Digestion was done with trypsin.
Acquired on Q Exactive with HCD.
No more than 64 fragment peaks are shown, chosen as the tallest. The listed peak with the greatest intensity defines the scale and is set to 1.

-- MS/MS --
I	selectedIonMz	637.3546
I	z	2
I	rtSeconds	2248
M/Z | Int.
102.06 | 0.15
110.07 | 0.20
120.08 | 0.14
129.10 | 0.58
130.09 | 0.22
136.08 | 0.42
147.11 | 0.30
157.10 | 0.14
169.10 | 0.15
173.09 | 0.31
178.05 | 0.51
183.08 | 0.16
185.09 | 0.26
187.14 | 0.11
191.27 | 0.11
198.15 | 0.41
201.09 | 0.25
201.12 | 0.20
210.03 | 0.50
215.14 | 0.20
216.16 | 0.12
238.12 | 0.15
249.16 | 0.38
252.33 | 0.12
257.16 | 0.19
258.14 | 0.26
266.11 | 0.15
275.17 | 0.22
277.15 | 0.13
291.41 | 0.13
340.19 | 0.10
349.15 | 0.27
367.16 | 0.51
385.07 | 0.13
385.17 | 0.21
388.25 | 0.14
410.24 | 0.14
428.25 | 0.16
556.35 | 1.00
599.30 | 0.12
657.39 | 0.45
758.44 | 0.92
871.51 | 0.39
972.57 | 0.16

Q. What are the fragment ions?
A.
ion	m/z
a1	102.06
y1-H2O	129.10
y1-NH3	130.09
y1	147.11
int PA	169.10
a2	173.09
b2-H2O	183.08
int TL-CO	187.14
b2	201.09
int TL	215.14
y2-H2O	257.16
y2-NH3	258.14
y2	275.17
b4-H2O	385.17
y3	388.25
int PAIQ	410.24
y5	556.35
b6-H2O	599.30
y6	657.39
y7	758.44
y8	871.51
y9	972.57

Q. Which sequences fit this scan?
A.
1. EATTLTTPAIQK (confident, 99%)

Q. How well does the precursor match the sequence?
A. Error in ppm: +1.7 (calculated m/z 637.3535).

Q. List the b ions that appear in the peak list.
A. b2.